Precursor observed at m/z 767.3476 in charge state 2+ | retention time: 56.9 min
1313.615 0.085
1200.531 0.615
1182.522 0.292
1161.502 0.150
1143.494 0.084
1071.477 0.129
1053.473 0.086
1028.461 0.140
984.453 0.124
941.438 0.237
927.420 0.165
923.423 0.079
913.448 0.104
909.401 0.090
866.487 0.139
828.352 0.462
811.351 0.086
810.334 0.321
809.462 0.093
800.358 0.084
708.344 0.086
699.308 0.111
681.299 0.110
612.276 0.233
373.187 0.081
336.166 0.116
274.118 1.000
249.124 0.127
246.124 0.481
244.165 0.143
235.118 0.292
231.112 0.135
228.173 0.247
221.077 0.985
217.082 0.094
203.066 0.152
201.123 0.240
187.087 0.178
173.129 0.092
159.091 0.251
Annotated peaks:
  159.09 Imm-W
  173.13 int LS-CO
  201.12 int LS
  203.07 y2-H2O
  217.08 int ES
  221.08 y2
  231.11 int TF-H2O
  235.12 int PH
  246.12 a2
  249.12 int TF
  274.12 b2
  336.17 int PHT
  373.19 b3
  612.28 int PHTFE
  699.31 int PHTFES
  708.34 b6
  984.45 b8
  1053.47 b9-H2O
  1143.49 y10-H2O
  1161.50 y10
  1182.52 b10-H2O
  1200.53 b10
  1313.62 b11
Top hit: SWVPHTFESELSD, very high, 99%
Modifications: none; Elemental formula: C69H96N16O24; Share of listed intensity explained: 68%; Neutral mass: 1532.681 Da; Specificity: one end was not made by the enzyme

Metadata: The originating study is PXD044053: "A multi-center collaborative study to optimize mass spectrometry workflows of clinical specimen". The origin of the sample is Homo sapiens. The sample was digested using trypsin. Spectra were acquired by HCD fragmentation.